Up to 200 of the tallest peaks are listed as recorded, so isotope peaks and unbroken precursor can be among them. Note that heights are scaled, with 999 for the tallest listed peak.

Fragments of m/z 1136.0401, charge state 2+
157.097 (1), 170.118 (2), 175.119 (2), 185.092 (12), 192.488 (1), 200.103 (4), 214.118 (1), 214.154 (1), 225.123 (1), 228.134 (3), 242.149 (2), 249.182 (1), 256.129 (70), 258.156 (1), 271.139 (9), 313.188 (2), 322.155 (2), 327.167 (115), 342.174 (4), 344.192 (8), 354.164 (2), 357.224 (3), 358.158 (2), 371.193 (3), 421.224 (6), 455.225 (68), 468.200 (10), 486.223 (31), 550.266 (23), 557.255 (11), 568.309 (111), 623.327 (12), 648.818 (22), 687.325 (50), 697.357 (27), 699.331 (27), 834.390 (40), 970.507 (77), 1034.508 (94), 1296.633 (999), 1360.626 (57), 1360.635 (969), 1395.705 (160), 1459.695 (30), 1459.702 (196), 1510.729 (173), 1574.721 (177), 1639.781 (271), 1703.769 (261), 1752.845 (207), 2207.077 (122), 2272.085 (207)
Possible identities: {"(ac)-AAAAQLEDVPNDSLFHEVM(ox)R": "very strong"}
Calculated mass: 2270.0637 Da
Matched intensity: 89%
Species: Physcomitrium patens
Annotated peaks:
- y1, 175.119
- y2, 322.155
- y3, 421.224
- y4, 550.266
- y5, 687.325
- y6, 834.390
- y8, 1034.508
- y11, 1360.635
- y12, 1459.702
- y13, 1574.721
- y14, 1703.769
- b2, 185.092
- b3, 256.129
- b4, 327.167
- b5, 455.225
- b6, 568.309
- b7, 697.357
- y2-CH4SO, 258.156
- y3-CH4SO, 357.224
- y5-CH4SO, 623.327
- y8-CH4SO, 970.507
- y11-CH4SO, 1296.633
- y12-CH4SO, 1395.705
- y13-CH4SO, 1510.729
- y14-CH4SO, 1639.781
- y15-CH4SO, 1752.845
- a2, 157.097
- a3, 228.134
- internal-AQ, 200.103
- internal-AAA, 214.118
- internal-QL-CO, 214.154
- internal-QL, 242.149
- internal-AAQ, 271.139
- internal-AQL, 313.188
- internal-LED, 358.158
- internal-QLE, 371.193
- internal-QLED, 486.223

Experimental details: Organism of origin: Physcomitrium patens. Proteolysis was carried out with trypsin. The data come from LTQ Orbitrap Velos.